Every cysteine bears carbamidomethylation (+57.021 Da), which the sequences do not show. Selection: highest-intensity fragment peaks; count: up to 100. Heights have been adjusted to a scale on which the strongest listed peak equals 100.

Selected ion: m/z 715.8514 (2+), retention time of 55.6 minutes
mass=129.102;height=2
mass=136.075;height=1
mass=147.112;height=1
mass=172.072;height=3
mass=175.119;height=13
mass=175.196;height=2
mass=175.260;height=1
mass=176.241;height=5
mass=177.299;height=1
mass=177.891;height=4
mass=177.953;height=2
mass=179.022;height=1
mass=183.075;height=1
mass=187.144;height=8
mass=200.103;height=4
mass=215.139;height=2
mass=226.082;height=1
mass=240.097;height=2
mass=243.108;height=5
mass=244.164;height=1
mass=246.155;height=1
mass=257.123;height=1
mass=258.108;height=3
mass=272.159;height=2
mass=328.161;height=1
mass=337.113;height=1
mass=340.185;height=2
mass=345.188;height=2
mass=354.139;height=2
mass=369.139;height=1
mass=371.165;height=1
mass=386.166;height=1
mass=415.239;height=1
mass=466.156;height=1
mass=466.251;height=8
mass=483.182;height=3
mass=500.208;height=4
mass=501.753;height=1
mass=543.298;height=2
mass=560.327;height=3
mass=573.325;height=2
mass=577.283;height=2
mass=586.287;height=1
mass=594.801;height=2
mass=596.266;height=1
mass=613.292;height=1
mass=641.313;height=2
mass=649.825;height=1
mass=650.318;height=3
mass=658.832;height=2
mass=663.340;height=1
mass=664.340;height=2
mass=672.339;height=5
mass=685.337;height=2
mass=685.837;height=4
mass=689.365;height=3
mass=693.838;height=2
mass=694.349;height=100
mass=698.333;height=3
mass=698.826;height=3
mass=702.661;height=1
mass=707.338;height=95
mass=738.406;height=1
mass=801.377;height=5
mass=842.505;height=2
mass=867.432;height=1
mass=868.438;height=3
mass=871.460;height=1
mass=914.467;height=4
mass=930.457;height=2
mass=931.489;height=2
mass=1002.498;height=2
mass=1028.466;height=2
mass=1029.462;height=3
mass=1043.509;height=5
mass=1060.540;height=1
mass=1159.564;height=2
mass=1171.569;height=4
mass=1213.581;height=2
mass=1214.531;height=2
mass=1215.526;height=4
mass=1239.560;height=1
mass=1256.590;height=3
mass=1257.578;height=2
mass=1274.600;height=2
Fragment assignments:
175.119  y1 +R
560.327  y4 +QTR
689.365  y5 +E
345.188  y5^2+
931.489  y7 +LE
466.251  y7^2+
1060.540  y8 +E
594.801  y9^2+ +Q
658.832  y10^2+ +Q
243.108  b2 +[Carbamyl]-AQ
371.165  b3 +Q
500.208  b4 +E
613.292  b5 +L
1256.590  b10
415.239  y3-NH3
543.298  y4-NH3
672.339  y5-NH3
801.377  y6-NH3
914.467  y7-NH3
1043.509  y8-NH3
1171.569  y9-NH3
586.287  y9-NH3^2+
649.825  y10-H2O^2+
650.318  y10-NH3^2+
226.082  b2-NH3
354.139  b3-NH3
483.182  b4-NH3
596.266  b5-NH3
1239.560  b10-NH3
707.338  p-NH3^2+
240.097  int QE-H2O
257.123  int QQ
258.108  int QE
386.166  int QQE
Hits:
* [Carbamyl]-AQQELEEQTRR	80%
Precursor neutral mass: 1429.688 Da

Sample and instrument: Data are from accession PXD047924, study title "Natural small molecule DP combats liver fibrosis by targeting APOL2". Taxonomy: Homo sapiens. Sample details: strain: LX-2; material: hepatic stellate cells (live-cell labeling); comparison: 20 µM DP-PT probe versus 20 µM DP-PT probe plus 100 µM DP. Digest: trypsin. Mass spectrometer Q Exactive, fragmentation HCD.